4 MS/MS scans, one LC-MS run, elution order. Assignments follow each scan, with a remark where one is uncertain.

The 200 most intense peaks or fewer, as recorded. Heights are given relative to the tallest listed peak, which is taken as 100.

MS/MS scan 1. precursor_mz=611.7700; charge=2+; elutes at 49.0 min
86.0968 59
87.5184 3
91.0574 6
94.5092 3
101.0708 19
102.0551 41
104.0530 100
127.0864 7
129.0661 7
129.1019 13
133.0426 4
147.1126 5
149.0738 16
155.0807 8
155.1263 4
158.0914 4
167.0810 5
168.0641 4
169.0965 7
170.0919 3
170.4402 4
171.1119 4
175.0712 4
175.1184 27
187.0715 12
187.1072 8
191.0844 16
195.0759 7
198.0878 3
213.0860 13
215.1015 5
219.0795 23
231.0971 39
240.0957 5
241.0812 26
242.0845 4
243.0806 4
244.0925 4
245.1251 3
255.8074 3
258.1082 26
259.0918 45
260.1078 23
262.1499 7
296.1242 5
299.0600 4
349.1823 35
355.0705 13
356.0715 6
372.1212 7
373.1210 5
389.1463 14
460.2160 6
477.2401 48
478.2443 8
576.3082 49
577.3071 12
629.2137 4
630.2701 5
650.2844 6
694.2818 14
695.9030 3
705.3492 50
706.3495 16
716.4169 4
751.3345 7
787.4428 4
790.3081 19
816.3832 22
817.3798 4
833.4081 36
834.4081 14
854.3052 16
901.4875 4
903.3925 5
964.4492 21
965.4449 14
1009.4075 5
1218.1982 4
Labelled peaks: 175.1184: y1 +R, 262.1499: y2 +S, 349.1823: y3 +S, 477.2401: y4 +Q, 576.3082: y5 +V, 705.3492: y6 +E, 833.4081: y7 +Q, 964.4492: y8 +M, 259.0918: b2 +Q[+0.9840]E, 158.0914: y1-NH3, 245.1251: y2-NH3, 460.2160: y4-NH3, 816.3832: y7-NH3, 241.0812: b2-H2O, 372.1212: b3-H2O, 102.0551: a1, 231.0971: a2, 175.0712: int(SS), 240.0957: int(QE-H2O), 258.1082: int(QE), 260.1078: int(MQ), 389.1463: int(EMQ), 101.0708: imm Q, 104.0530: imm M, 242.0845: b2-H2O 13C, 478.2443: y4 13C, 577.3071: y5 13C, 706.3495: y6 13C, 817.3798: y7-NH3 13C, 834.4081: y7 13C, 965.4449: y8 13C
Best match: Q[+0.9840]EMQEVQSSR [tentative]; or QEMQEVQSSR as its M+1 isotope [tentative]
The extra dalton could be deamidation or an isotope peak.
Taxon: Homo sapiens

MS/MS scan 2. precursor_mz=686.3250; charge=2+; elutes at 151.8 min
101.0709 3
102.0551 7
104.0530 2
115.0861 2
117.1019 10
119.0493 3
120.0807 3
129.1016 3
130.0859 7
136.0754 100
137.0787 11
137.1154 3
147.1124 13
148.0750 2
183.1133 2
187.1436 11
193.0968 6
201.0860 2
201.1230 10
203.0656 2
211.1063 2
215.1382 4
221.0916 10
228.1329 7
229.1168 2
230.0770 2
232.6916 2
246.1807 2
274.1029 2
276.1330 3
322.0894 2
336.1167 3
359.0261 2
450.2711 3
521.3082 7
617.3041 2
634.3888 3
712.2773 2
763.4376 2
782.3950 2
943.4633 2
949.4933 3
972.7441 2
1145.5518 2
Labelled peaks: 147.1124: y1 +K, 246.1807: y2 +V, 450.2711: y4 +GF, 521.3082: y5 +A, 634.3888: y6 +I, 763.4376: y7 +Q[+0.9840], 949.4933: y9 +GE, 221.0916: b2 +YG, 336.1167: b3 +D, 129.1016: y1-H2O, 130.0859: y1-NH3, 193.0968: a2, 203.0656: int(DS), 274.1029: int(SGE), 276.1330: int(AGF), 102.0551: imm E, 120.0807: imm F, 136.0754: imm Y, 137.0787: imm Y 13C
Best match: YGDSGEQ[+0.9840]IAGFVK [firm]
Modified residues: deamidation on Q7
Precursor error: +0.0 ppm
Explained intensity: 69%
Taxon: Homo sapiens

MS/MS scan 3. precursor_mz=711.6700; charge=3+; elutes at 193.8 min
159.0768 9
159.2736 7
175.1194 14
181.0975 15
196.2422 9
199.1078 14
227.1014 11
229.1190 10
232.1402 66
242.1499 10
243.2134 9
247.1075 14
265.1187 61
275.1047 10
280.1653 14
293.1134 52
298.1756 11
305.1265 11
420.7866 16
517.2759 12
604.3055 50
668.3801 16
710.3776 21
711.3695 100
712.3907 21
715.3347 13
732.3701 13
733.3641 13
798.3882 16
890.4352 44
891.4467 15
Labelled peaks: 175.1194: y1 +R, 232.1402: y2 +G, 517.2759: y5 +AVD, 732.3701: y7 +QS, 890.4352: y9 +SA, 715.3347: y13++, 293.1134: b2 +EY, 604.3055: b5 +IPT, 275.1047: b2-H2O, 265.1187: a2, 159.0768: int(SA), 181.0975: int(PT-H2O), 199.1078: int(PT), 280.1653: int(PTV-H2O), 298.1756: int(PTV), 891.4467: y9 13C
Best match: EYIPTVFDNYSAQSAVDGR as its M+1 isotope [good]
Modified residues: none
Explained intensity: 59%
Taxon: Homo sapiens

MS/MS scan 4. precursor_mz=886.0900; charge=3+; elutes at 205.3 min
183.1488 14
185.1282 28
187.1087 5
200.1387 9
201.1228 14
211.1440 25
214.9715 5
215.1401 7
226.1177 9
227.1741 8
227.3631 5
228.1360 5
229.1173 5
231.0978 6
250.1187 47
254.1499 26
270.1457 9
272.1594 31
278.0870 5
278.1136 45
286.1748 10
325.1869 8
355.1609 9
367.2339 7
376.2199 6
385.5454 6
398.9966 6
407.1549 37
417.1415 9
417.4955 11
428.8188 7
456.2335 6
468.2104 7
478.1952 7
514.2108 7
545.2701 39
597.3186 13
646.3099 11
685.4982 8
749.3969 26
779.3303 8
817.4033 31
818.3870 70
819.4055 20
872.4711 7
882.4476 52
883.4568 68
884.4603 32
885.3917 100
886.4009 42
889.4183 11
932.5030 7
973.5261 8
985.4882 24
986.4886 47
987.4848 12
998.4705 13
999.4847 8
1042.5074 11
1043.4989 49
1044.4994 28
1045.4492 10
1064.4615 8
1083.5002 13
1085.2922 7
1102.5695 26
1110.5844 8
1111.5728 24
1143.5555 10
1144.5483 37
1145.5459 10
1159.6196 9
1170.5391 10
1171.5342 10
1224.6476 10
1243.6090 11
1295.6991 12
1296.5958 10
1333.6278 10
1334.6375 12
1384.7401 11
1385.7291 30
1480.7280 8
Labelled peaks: 376.2199: y4, 818.3870: y8, 889.4183: y9 +A, 986.4886: y10 +P, 1043.4989: y11 +G, 1144.5483: y12 +T, 1243.6090: y13 +V, 278.1136: b2 +NY, 407.1549: b3 +E, 478.1952: b4 +A, 779.3303: b7 +SVD, 1296.5958: b12-H2O, 250.1187: a2, 226.1177: int(GPA), 286.1748: int(SVV), 514.2108: int(PSQ[+0.9840]EA), 987.4848: y10 13C, 1044.4994: y11 13C, 1145.5459: y12 13C
Best match: NYEASVDSLTFSVVTGPAPSQ[+0.9840]EAGTK [good]
Modified residues: deamidation on Q21
Precursor error: -2.6 ppm
Explained intensity: 31%
Taxon: Homo sapiens

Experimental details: The material is from Homo sapiens. The sample: material: eutopic endometrial stromal cells; clinical group: control (no endometriosis); method: SILAC spike-in standard, Q Exactive LC-MS/MS. The protein sample was treated with trypsin for digestion. Fragmentation | HCD.